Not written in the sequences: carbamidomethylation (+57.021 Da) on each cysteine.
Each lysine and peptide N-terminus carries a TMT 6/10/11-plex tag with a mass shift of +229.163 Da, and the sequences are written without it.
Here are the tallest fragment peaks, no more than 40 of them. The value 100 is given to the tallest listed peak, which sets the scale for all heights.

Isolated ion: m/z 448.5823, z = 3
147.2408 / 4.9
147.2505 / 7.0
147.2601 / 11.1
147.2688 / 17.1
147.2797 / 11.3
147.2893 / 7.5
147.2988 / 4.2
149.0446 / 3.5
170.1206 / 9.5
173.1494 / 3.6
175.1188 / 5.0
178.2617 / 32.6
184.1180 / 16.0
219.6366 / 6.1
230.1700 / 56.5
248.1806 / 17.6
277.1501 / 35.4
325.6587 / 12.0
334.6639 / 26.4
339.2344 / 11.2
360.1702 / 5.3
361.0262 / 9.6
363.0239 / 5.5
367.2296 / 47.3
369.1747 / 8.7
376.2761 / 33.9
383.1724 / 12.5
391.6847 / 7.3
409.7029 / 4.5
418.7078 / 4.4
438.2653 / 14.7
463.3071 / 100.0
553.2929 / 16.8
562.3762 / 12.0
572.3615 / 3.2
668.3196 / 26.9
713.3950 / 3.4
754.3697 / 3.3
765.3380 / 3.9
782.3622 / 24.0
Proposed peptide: HADDNVSK [99%]
Modified residues: only the fixed ones | Elemental formula: C51[13C]8H96N14[15N]2O19 | Theoretical neutral mass: 1342.7247 Da | Mass error: +0.3 ppm | Explained intensity: 72% | Order taken from the database: none
What each peak is:
147.2408 / 4.9 [unknown]
147.2505 / 7.0 [unknown]
147.2601 / 11.1 [unknown]
147.2688 / 17.1 [unknown]
147.2797 / 11.3 [unknown]
147.2893 / 7.5 [unknown]
147.2988 / 4.2 [unknown]
149.0446 / 3.5 [unknown]
170.1206 / 9.5 [unknown]
173.1494 / 3.6 [unknown]
175.1188 / 5.0 [unknown]
178.2617 / 32.6 [unknown]
184.1180 / 16.0 [b1++]
219.6366 / 6.1 [b2++]
230.1700 / 56.5 [intact tag]
248.1806 / 17.6 [unknown]
277.1501 / 35.4 [b3++]
325.6587 / 12.0 [b4-H2O++]
334.6639 / 26.4 [b4++]
339.2344 / 11.2 [a1]
360.1702 / 5.3 [unknown]
361.0262 / 9.6 [unknown]
363.0239 / 5.5 [unknown]
367.2296 / 47.3 [b1]
369.1747 / 8.7 [unknown]
376.2761 / 33.9 [y1]
383.1724 / 12.5 [b5-NH3++]
391.6847 / 7.3 [b5++]
409.7029 / 4.5 [unknown]
418.7078 / 4.4 [unknown]
438.2653 / 14.7 [b2]
463.3071 / 100.0 [y2]
553.2929 / 16.8 [b3]
562.3762 / 12.0 [y3]
572.3615 / 3.2 [unknown]
668.3196 / 26.9 [b4]
713.3950 / 3.4 [unknown]
754.3697 / 3.3 [a5]
765.3380 / 3.9 [b5-NH3]
782.3622 / 24.0 [b5]

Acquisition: The sample derives from Cricetulus griseus. Cleaved with trypsin. The spectra come from Orbitrap Fusion Lumos, and fragmentation was by HCD.